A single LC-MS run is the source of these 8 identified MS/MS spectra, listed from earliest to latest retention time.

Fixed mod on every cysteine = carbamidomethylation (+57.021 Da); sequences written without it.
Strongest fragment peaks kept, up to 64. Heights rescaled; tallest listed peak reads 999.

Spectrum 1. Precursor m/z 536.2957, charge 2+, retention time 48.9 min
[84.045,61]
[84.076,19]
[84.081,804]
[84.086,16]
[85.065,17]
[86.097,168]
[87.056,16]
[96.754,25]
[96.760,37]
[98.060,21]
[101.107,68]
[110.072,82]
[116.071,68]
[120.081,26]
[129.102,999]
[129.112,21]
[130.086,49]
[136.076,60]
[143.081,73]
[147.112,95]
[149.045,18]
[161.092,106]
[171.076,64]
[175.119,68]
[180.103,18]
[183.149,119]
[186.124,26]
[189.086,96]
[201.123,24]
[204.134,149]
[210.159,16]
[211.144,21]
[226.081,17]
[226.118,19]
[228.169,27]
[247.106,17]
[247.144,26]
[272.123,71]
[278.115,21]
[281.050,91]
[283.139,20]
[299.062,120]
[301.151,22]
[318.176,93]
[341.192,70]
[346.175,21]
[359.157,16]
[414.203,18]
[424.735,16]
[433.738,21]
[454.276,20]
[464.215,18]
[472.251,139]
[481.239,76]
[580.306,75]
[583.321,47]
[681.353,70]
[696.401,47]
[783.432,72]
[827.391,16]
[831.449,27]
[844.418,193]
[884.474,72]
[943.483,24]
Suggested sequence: KVYTVYNGK, 99%
PTMs: none
Chemical formula: C50H78N12O14
Precursor mass error: +0.7 ppm
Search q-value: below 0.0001
Residues the ladder does not order: none
Fragment matches:
m/z 147.112: y1
m/z 204.134: y2
m/z 318.176: y3
m/z 481.239: y4
m/z 580.306: y5
m/z 681.353: y6
m/z 844.418: y7
m/z 943.483: y8
m/z 472.251: y8 2+
m/z 228.169: b2
m/z 129.102: y1-H2O
m/z 130.086: y1-NH3
m/z 186.124: y2-H2O
m/z 301.151: y3-NH3
m/z 464.215: y4-NH3
m/z 827.391: y7-NH3
m/z 414.203: y7-NH3 2+
m/z 210.159: b2-H2O
m/z 211.144: b2-NH3
m/z 101.107: a1
m/z 84.081: Imm-K-NH3
m/z 87.056: Imm-N
m/z 136.076: Imm-Y
Probably mixed in: STTSLEIHGK, charge 2, m/z 536.78; its peaks: b2 189.086, y3 341.192, y4 454.276, y5 583.321, y6 696.401, y7 783.432

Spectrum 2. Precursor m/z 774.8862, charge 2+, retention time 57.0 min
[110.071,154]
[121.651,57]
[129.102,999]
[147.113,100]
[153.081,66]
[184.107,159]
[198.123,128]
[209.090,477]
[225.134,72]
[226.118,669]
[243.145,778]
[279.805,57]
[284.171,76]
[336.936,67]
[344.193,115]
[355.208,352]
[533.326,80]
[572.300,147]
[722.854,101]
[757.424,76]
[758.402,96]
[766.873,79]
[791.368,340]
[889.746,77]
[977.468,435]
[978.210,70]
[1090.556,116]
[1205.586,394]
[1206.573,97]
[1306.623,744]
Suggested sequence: NKTDISVSYADAHK, 99%
PTMs: none
Chemical formula: C66H105N19O24
Precursor mass error: -0.1 ppm
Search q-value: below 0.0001
Residues the ladder does not order: N1-K2, S6-V7, S8-D11
Fragment matches:
m/z 147.113: y1
m/z 284.171: y2
m/z 355.208: y3
m/z 791.368: y7
m/z 977.468: y9
m/z 1090.556: y10
m/z 1205.586: y11
m/z 1306.623: y12
m/z 243.145: b2
m/z 344.193: b3
m/z 572.300: b5
m/z 758.402: b7
m/z 129.102: y1-H2O
m/z 225.134: b2-H2O
m/z 226.118: b2-NH3
m/z 110.071: Imm-H

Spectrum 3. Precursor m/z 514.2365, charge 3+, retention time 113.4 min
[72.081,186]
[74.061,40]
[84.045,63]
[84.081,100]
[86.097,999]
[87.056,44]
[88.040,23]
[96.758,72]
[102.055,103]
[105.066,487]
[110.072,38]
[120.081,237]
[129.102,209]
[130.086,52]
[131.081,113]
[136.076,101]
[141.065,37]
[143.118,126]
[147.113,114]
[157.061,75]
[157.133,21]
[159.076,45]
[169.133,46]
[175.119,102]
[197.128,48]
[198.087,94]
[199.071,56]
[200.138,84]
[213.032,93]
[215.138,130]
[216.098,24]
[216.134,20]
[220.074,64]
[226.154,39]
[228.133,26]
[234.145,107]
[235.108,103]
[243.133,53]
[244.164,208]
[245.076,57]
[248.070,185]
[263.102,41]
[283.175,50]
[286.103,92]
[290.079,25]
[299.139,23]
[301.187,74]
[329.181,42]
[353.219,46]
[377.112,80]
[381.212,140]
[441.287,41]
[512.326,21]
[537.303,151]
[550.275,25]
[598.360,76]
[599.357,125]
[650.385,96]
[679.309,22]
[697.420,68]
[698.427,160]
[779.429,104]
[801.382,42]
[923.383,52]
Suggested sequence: IEDFIDEESCKR, 90%
PTMs: only the fixed ones
Chemical formula: C64H101N17O25S
Precursor mass error: +0.1 ppm
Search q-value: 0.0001
Residues the ladder does not order: I1-E2, D3-I5, D6-E7, S9-K11
Fragment matches:
m/z 175.119: y1
m/z 550.275: y4
m/z 679.309: y5
m/z 923.383: y7
m/z 243.133: b2
m/z 215.138: a2
m/z 84.045: Imm-E-H2O
m/z 84.081: Imm-K-NH3
m/z 86.097: Imm-L/I
m/z 88.040: Imm-D
m/z 102.055: Imm-E
m/z 120.081: Imm-F
Probably mixed in: SCEIGVFSK, charge 2, m/z 513.75; its peaks: y1 147.113, y2 234.145, b2 248.070, b3 377.112, y3 381.212, y5 537.303, y6 650.385, y7 779.429

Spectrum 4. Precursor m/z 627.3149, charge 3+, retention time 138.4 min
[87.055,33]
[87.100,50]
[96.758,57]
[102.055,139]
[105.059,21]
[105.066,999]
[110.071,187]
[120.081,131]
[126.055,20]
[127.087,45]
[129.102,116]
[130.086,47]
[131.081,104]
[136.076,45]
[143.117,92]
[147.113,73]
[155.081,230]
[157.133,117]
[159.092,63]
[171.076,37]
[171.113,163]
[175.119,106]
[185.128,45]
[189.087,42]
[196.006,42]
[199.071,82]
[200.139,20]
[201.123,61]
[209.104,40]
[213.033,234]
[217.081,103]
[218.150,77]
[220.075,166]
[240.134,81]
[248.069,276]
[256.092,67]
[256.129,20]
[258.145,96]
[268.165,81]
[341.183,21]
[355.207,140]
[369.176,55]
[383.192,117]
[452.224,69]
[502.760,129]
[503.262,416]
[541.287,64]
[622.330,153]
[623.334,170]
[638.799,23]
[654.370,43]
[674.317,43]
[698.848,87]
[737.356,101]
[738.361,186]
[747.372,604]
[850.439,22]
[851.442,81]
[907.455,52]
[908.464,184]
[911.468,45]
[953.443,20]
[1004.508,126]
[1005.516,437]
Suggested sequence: LGSEPPGTTEEQLWHAK, 90%
PTMs: none
Chemical formula: C83H126N22O28
Precursor mass error: +6.2 ppm
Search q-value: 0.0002
Residues the ladder does not order: L1-G2, P6-E10, E11-Q12
Fragment matches:
m/z 147.113: y1
m/z 218.150: y2
m/z 355.207: y3
m/z 541.287: y4
m/z 654.370: y5
m/z 911.468: y7
m/z 698.848: y12 2+
m/z 747.372: y13 2+
m/z 171.113: b2
m/z 258.145: b3
m/z 129.102: y1-H2O
m/z 130.086: y1-NH3
m/z 200.139: y2-H2O
m/z 201.123: y2-NH3
m/z 738.361: y13-H2O 2+
m/z 240.134: b3-H2O
m/z 369.176: b4-H2O
m/z 143.117: a2
m/z 256.129: internal PGT
m/z 102.055: Imm-E
m/z 110.071: Imm-H
m/z 159.092: Imm-W
Probably mixed in: SCPGLDGLYNR, charge 2, m/z 626.29; its peaks: y1 175.119, b2 248.069, y3 452.224, y5 622.330, y6 737.356, y7 850.439, y9 1004.508

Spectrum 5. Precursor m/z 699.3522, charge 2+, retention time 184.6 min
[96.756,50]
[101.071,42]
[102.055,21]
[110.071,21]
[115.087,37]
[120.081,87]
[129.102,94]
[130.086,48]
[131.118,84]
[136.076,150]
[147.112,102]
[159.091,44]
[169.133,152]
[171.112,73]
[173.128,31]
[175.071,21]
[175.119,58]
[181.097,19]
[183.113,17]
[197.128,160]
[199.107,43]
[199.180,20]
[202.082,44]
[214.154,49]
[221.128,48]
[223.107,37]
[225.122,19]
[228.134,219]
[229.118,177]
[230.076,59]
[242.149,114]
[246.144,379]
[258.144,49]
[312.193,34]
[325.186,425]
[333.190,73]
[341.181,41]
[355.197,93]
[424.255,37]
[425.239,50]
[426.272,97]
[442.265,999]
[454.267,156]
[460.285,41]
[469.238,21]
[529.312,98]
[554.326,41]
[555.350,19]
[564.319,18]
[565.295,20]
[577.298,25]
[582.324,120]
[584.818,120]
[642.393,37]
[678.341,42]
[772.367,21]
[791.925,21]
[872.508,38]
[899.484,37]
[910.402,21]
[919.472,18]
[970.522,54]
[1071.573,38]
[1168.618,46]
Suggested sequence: NDPTAQELPVWK, 90%
PTMs: none
Chemical formula: C63H96N16O20
Precursor mass error: -6.3 ppm
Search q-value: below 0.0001
Residues the ladder does not order: N1-D2, Q6-E7, P9-V10
Fragment matches:
m/z 147.112: y1
m/z 333.190: y2
m/z 529.312: y4
m/z 642.393: y5
m/z 899.484: y7
m/z 970.522: y8
m/z 1071.573: y9
m/z 1168.618: y10
m/z 584.818: y10 2+
m/z 230.076: b2
m/z 129.102: y1-H2O
m/z 130.086: y1-NH3
m/z 202.082: a2
m/z 101.071: Imm-Q
m/z 102.055: Imm-E
m/z 159.091: Imm-W

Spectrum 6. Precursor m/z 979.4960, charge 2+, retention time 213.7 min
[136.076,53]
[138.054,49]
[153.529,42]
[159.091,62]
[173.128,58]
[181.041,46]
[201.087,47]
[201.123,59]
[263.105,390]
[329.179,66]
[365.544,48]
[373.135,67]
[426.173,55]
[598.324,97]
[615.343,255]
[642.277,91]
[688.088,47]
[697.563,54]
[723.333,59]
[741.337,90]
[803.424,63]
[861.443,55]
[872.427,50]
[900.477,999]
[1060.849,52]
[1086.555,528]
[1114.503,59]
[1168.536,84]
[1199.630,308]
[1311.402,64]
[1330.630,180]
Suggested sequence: SIQEDSVIWPSTPSGGVAK, 90%
PTMs: none
Chemical formula: C86H136N22O30
Precursor mass error: -0.9 ppm
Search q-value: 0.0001
Residues the ladder does not order: S1-I2, E4-V7, S11-T12, P13-K19
Fragment matches:
m/z 615.343: y7
m/z 803.424: y9
m/z 900.477: y10
m/z 1086.555: y11
m/z 1199.630: y12
m/z 201.123: b2
m/z 329.179: b3
m/z 872.427: b8
m/z 598.324: y7-NH3
m/z 642.277: b6-H2O
m/z 741.337: b7-H2O
m/z 173.128: a2
m/z 373.135: internal QED
m/z 159.091: Imm-W

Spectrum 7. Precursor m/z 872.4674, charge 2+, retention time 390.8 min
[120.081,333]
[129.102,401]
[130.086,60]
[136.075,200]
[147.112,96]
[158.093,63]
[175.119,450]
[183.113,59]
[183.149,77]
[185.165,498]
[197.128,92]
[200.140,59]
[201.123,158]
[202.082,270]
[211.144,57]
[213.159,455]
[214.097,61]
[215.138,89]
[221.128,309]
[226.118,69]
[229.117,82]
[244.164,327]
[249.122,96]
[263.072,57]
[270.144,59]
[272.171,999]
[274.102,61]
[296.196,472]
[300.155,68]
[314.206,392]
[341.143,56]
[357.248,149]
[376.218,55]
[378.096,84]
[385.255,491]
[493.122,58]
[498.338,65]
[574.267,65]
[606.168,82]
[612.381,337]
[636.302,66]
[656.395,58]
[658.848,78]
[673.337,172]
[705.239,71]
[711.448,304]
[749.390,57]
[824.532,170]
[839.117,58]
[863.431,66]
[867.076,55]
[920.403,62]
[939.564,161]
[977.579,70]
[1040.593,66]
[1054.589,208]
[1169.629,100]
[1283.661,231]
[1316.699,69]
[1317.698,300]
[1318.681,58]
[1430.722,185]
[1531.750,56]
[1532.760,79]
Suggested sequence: VLTFNDDDIVNIIPR, 99%
PTMs: none
Chemical formula: C78H126N20O25
Precursor mass error: -0.0 ppm
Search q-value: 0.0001
Residues the ladder does not order: V1-L2, N5-D6
Fragment matches:
m/z 175.119: y1
m/z 272.171: y2
m/z 385.255: y3
m/z 498.338: y4
m/z 612.381: y5
m/z 711.448: y6
m/z 824.532: y7
m/z 939.564: y8
m/z 1054.589: y9
m/z 1283.661: y11
m/z 1430.722: y12
m/z 213.159: b2
m/z 314.206: b3
m/z 920.403: b8
m/z 158.093: y1-NH3
m/z 296.196: b3-H2O
m/z 185.165: a2
m/z 183.149: internal IP-CO
m/z 197.128: internal LT-H2O
m/z 201.123: internal DI-CO
m/z 211.144: internal IP
m/z 215.138: internal LT
m/z 221.128: internal TF-CO
m/z 229.117: internal DI
m/z 249.122: internal TF
m/z 120.081: Imm-F

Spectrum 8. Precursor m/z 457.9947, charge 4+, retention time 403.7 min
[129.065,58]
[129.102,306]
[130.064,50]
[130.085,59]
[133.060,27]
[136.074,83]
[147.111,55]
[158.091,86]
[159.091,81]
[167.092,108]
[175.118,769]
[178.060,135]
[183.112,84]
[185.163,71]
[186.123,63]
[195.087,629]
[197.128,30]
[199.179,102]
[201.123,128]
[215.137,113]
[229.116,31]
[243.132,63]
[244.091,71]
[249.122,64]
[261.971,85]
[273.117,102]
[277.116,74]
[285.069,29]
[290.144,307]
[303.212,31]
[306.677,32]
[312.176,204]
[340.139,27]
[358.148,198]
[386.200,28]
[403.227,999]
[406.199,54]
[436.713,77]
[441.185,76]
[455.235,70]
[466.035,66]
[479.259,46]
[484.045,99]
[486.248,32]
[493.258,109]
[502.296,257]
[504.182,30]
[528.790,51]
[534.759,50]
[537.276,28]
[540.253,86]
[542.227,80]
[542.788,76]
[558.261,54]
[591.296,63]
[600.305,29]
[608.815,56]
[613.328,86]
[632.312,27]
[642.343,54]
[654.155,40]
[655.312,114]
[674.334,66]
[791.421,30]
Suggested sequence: GHYTVGKELVDQVLDR, 99%
PTMs: none
Chemical formula: C80H129N23O26
Precursor mass error: +1.0 ppm
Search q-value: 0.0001
Residues the ladder does not order: G1-H2, T4-V5, G6-E8
Fragment matches:
m/z 175.118: y1
m/z 290.144: y2
m/z 403.227: y3
m/z 502.296: y4
m/z 195.087: b2
m/z 358.148: b3
m/z 558.261: b5
m/z 436.713: b8 2+
m/z 493.258: b9 2+
m/z 542.788: b10 2+
m/z 600.305: b11 2+
m/z 158.091: y1-NH3
m/z 273.117: y2-NH3
m/z 386.200: y3-NH3
m/z 613.328: y5-NH3
m/z 306.677: y5-H2O 2+
m/z 340.139: b3-H2O
m/z 441.185: b4-H2O
m/z 540.253: b5-H2O
m/z 591.296: b11-H2O 2+
m/z 167.092: a2
m/z 183.112: internal TV-H2O
m/z 186.123: internal GK
m/z 201.123: internal TV
m/z 215.137: internal EL-CO
m/z 229.116: internal LD
m/z 243.132: internal EL
m/z 244.091: internal DQ
m/z 136.074: Imm-Y

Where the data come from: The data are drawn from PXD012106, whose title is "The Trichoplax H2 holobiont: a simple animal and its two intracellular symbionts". Sampled organism(s): Trichoplax sp. H2. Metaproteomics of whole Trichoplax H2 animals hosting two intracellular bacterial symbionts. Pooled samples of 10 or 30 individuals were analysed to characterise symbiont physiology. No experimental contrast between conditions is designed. The sample: material: whole animals. Proteins were digested with trypsin. Instrument: Q Exactive; fragmentation: HCD.